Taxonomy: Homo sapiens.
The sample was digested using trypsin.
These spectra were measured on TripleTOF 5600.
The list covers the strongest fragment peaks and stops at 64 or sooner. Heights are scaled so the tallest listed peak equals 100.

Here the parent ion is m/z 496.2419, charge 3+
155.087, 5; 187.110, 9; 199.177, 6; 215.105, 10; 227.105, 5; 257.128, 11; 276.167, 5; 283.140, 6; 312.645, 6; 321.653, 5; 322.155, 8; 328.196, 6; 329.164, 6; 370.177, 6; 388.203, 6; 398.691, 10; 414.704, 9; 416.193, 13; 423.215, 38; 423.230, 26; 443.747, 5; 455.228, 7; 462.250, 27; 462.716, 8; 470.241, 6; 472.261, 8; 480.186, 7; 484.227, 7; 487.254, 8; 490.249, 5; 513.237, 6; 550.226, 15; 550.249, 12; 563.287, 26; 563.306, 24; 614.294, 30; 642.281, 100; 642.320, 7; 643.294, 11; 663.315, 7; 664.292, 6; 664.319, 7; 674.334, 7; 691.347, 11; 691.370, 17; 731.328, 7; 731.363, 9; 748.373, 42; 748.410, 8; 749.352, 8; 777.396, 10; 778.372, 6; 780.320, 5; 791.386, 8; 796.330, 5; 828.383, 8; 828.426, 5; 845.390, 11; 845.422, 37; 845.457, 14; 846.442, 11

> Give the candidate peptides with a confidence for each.
  GDRSPEPGQTWTR | 99%

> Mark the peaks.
{"227.105": "PE internal", "257.128": "b5++", "276.167": "y2", "283.140": "PGQ internal", "312.645": "b6-H2O++", "370.177": "b7++", "398.691": "b8++", "414.704": "y7-NH3++", "416.193": "b4", "423.215": "y7++", "462.250": "y3", "462.716": "b9++", "513.237": "b5", "563.287": "y4", "642.281": "b6", "674.334": "y5-NH3", "691.347": "y5", "748.373": "y6", "845.422": "y7"}

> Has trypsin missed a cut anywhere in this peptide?
1, C-terminal to R3.

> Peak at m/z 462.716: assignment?
The ion b9++ gives the peak at m/z 462.716; it corresponds to the first 9 residues (GDRSPEPGQ), charge 2+.

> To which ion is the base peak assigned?
At m/z 642.281 the ion is b6, which denotes the first 6 residues (GDRSPE), charge 1+.